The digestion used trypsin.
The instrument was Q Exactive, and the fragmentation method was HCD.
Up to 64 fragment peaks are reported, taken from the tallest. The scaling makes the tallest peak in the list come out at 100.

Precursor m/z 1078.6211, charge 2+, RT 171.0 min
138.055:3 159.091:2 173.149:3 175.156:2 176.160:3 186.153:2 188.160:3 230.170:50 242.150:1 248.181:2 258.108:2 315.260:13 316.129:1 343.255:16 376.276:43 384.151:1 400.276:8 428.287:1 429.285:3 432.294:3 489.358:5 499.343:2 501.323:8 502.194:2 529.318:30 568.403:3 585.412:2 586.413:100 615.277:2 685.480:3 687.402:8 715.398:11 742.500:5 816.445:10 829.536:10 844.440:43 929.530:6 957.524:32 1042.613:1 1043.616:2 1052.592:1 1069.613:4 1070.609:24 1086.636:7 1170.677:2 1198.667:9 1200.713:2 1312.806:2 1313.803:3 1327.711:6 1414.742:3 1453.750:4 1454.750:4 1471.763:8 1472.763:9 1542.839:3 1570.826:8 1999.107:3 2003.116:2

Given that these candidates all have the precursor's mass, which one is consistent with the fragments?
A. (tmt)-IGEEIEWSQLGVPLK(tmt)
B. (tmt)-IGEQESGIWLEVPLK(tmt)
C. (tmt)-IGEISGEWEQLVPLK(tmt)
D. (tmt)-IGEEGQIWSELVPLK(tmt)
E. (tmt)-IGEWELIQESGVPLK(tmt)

Best fit: E

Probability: 99%
Peaks accounted for:
* 376.276 = y1
* 489.358 = y2
* 586.413 = y3
* 685.480 = y4
* 742.500 = y5
* 829.536 = y6
* 1086.636 = y8
* 1312.806 = y10
* 343.255 = b1
* 400.276 = b2
* 529.318 = b3
* 715.398 = b4
* 844.440 = b5
* 957.524 = b6
* 1070.609 = b7
* 1198.667 = b8
* 1327.711 = b9
* 1414.742 = b10
* 1471.763 = b11
* 1570.826 = b12
* 568.403 = y3-18
* 1052.592 = b7-18
* 1453.750 = b11-18
* 315.260 = a1
* 501.323 = a3
* 687.402 = a4
* 816.445 = a5
* 929.530 = a6
* 1042.613 = a7
* 1170.677 = a8
* 1542.839 = a12
* 1069.613 = p-18^2+
* 242.150 = int IQ
* 258.108 = int QE
* 316.129 = int EW
* 502.194 = int GEWE
* 159.091 = imm. W
* 230.170 = intact tag
* 1313.803 = y10 iso1
* 1454.750 = b11-18 iso1
* 1472.763 = b11 iso1